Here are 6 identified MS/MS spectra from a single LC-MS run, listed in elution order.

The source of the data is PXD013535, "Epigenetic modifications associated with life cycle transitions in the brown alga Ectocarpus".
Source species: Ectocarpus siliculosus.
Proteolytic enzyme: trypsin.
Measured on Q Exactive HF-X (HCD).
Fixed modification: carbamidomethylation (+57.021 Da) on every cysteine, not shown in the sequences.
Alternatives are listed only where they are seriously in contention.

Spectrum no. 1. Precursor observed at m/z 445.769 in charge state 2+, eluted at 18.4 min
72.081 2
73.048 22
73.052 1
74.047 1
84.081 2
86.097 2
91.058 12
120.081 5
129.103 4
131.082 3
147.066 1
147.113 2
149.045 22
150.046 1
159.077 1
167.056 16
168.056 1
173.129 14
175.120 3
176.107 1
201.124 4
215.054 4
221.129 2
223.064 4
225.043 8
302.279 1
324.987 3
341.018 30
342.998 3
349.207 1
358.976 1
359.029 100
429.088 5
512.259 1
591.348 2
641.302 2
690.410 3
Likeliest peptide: SLVNKTTK [90%]
Annotated peaks: 147.11 y1, 349.21 y3, 591.35 y5, 690.41 y6, 201.12 b2, 129.10 y1-18, 173.13 a2, 72.08 immonium V, 84.08 immonium K-17, 86.10 immonium L/I

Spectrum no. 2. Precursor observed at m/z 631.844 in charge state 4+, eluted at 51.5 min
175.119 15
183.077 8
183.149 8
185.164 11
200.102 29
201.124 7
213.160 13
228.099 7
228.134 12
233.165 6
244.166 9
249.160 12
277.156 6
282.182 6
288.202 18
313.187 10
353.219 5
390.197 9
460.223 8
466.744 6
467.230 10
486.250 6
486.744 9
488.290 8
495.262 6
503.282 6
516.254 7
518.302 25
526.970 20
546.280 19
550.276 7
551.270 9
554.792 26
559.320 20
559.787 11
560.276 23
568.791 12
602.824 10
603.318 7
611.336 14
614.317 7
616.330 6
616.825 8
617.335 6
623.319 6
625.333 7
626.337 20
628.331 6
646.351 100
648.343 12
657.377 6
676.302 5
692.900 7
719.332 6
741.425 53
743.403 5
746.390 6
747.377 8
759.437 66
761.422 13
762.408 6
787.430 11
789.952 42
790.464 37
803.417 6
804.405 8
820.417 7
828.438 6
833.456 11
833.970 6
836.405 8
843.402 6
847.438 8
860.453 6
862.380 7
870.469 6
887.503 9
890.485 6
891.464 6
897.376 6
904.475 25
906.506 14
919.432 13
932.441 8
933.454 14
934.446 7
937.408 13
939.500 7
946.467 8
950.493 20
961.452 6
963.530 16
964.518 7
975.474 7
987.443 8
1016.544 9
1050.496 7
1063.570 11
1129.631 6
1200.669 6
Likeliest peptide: VQKYEPNSPPALALEQQINRTK [99%]
Annotated peaks: 518.30 y4, 759.44 y6, 887.50 y7, 1016.54 y8, 1129.63 y9, 1200.67 y10, 657.38 y11^2, 692.90 y12^2, 741.43 y13^2, 789.95 y14^2, 526.97 y14^3, 833.46 y15^2, 890.49 y16^2, 626.34 y17^3, 228.13 b2, 648.34 b5, 946.47 b8, 870.47 y7-17, 746.39 b14-17^2, 282.18 internal-PAL, 353.22 internal-PALA

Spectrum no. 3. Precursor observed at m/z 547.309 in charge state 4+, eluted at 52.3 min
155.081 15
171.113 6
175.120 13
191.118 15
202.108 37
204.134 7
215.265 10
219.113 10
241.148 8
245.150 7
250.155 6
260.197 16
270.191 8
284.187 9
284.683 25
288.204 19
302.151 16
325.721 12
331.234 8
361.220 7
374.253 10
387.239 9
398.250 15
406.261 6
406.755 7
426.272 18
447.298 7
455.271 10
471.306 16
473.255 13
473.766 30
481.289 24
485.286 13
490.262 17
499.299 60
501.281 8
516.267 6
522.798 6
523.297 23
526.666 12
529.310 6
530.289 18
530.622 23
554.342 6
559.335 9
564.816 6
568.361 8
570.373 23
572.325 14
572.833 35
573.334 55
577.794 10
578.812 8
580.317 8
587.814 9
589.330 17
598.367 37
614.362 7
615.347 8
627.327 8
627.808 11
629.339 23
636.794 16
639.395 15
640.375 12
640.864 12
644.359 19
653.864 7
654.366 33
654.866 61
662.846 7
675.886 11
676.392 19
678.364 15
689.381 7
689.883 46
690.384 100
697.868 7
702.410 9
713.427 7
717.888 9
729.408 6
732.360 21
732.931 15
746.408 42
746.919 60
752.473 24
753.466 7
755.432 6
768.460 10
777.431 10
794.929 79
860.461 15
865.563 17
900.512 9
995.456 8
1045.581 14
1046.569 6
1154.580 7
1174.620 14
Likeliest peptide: RLQTVPGFIEGKKWEEIR [99%]
Annotated peaks: 175.12 y1, 288.20 y2, 732.36 y5, 860.46 y6, 1045.58 y8, 523.30 y8^2, 1174.62 y9, 587.81 y9^2, 644.36 y10^2, 717.89 y11^2, 746.41 y12^2, 794.93 y13^2, 530.29 y13^3, 270.19 b2, 398.25 b3, 499.30 b4, 250.16 b4^2, 598.37 b5, 578.81 y9-18^2, 191.12 b3-17^2, 481.29 b4-18, 241.15 b4-18^2, 654.87 b12-18^2, 471.31 a4, 570.37 a5, 729.41 precursor^3, 302.15 internal-PGF, 530.62 y13^3 13C
Likely interfering peptide: VRQIAALLVLDKM(ox)R/3 at m/z 548.00, with 568.36 b5, 639.40 b6, 678.36 y5, 752.47 b7, 777.43 y6, 865.56 b8

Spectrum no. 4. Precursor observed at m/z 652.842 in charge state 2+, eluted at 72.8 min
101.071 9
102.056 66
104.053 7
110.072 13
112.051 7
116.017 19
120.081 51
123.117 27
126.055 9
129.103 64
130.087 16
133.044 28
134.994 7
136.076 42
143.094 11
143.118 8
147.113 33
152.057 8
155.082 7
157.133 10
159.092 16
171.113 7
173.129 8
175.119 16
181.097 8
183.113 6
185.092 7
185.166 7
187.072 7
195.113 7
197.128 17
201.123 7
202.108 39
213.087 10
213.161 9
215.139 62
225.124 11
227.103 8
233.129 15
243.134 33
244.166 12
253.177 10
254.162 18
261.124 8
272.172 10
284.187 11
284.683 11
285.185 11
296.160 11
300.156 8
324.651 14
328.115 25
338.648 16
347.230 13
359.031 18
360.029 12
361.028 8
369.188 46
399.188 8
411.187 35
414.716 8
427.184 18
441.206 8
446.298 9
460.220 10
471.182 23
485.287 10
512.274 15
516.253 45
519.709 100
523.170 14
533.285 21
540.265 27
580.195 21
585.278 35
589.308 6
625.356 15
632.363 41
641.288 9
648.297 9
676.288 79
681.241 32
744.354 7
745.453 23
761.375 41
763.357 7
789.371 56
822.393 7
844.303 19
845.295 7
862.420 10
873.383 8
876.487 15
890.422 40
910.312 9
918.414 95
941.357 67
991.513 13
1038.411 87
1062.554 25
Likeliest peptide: ELADMIGEVSIK [99%]
Annotated peaks: 147.11 y1, 347.23 y3, 446.30 y4, 632.36 y6, 745.45 y7, 876.49 y8, 991.51 y9, 1062.55 y10, 243.13 b2, 129.10 y1-18, 130.09 y1-17, 225.12 b2-18, 296.16 b3-18, 411.19 b4-18, 102.06 a1, 215.14 a2, 104.05 immonium M

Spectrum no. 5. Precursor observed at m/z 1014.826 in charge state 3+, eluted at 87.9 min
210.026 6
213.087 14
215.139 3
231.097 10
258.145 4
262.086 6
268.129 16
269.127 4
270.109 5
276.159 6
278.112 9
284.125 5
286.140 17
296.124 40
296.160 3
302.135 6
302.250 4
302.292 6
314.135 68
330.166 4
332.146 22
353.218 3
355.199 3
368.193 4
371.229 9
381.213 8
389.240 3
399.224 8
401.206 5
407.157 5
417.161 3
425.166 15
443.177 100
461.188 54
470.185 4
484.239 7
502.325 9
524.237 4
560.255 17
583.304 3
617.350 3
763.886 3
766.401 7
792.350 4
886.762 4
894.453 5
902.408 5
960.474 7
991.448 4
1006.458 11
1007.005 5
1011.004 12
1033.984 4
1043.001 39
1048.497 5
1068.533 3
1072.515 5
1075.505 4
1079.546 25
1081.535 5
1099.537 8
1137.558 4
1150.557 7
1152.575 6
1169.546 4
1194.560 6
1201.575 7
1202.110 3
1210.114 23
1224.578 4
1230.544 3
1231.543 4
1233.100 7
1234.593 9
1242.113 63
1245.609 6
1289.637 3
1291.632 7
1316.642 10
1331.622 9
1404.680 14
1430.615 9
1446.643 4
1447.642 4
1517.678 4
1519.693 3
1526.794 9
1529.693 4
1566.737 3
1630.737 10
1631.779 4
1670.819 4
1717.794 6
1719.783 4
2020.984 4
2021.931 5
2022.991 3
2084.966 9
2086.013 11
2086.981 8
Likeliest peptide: (ac)-STTEVPSTLPGNVSLADHDPAM(ox)FDLIEK [99%]
Annotated peaks: 276.16 y2, 389.24 y3, 502.33 y4, 617.35 y5, 1079.55 y9, 1194.56 y10, 1331.62 y11, 1446.64 y12, 1517.68 y13, 1717.79 y15, 2084.97 y19, 1043.00 y19^2, 1099.54 y20^2, 1242.11 y23^2, 1291.63 y24^2, 231.10 b2, 332.15 b3, 461.19 b4, 560.26 b5, 258.15 y2-18, 371.23 y3-18, 2020.98 y19-64, 1011.00 y19-64^2, 1033.98 y19-18^2, 1210.11 y23-64^2, 1233.10 y23-18^2, 213.09 b2-18, 314.14 b3-18, 443.18 b4-18, 215.14 internal-TL, 268.13 internal-PST-18, 284.13 internal-DPA, 286.14 internal-PST, 330.17 internal-TEV, 368.19 internal-PGNV, 399.22 internal-PSTL, 1447.64 y12 13C

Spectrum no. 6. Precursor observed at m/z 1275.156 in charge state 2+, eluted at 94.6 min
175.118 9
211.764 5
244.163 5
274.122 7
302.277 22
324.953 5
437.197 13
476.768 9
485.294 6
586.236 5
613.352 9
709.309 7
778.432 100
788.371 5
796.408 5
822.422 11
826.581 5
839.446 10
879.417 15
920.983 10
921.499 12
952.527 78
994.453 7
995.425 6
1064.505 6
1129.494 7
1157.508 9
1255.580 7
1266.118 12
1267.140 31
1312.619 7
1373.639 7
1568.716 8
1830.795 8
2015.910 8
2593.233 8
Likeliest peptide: (pyro)-QSPLGNEGIDYLVLDIPEQGPRR [90%]
Annotated peaks: 175.12 y1, 485.29 y4, 613.35 y5, 839.45 y7, 952.53 y8, 778.43 y13^2, 709.31 b7, 879.42 b9, 994.45 b10, 1157.51 b11, 822.42 y7-17